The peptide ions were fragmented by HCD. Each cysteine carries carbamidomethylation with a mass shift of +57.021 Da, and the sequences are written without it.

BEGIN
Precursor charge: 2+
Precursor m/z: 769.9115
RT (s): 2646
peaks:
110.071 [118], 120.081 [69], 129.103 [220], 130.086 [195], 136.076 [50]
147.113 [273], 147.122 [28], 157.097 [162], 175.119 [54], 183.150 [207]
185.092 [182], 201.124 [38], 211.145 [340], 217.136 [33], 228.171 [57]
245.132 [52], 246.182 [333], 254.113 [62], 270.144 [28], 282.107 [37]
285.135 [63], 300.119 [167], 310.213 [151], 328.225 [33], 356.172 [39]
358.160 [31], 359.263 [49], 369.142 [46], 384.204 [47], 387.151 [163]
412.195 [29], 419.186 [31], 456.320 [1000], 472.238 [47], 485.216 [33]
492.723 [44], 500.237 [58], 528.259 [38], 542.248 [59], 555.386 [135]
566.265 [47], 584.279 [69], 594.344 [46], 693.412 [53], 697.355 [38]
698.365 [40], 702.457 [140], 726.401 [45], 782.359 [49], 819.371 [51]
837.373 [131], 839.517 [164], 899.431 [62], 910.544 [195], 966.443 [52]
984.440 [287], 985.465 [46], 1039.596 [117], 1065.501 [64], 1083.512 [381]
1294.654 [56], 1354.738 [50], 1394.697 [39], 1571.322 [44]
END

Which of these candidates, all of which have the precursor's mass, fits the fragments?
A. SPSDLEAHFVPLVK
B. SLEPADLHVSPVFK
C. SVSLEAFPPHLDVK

SPSDLEAHFVPLVK, choice A. Matches (b and y ions) = 19 for A, 3 for B and 3 for C.

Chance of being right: 99%
Fragment ions: immonium H at 110.071; immonium F at 120.081; y1-H2O at 129.103; y1-NH3 at 130.086; y1 at 147.113; a2 at 157.097; internal PL-CO at 183.150; b2 at 185.092; internal PL at 211.145; y2-H2O at 228.171; y2 at 246.182; b3-H2O at 254.113; internal PSD-H2O at 282.107; internal HF at 285.135; internal PSD at 300.119; internal VPL at 310.213; internal AHF at 356.172; internal DLE at 358.160; y3 at 359.263; b4-H2O at 369.142; internal HFV at 384.204; b4 at 387.151; b8 2+ at 419.186; y4 at 456.320; a5 at 472.238; internal EAHF at 485.216; b9 2+ at 492.723; b5 at 500.237; internal PSDLE at 542.248; y5 at 555.386; y6 at 702.457; y13 2+ at 726.401; b8-H2O at 819.371; b8 at 837.373; y7 at 839.517; y8 at 910.544; b9-H2O at 966.443; b9 at 984.440; y9 at 1039.596; b10-H2O at 1065.501; b10 at 1083.512; y12 at 1354.738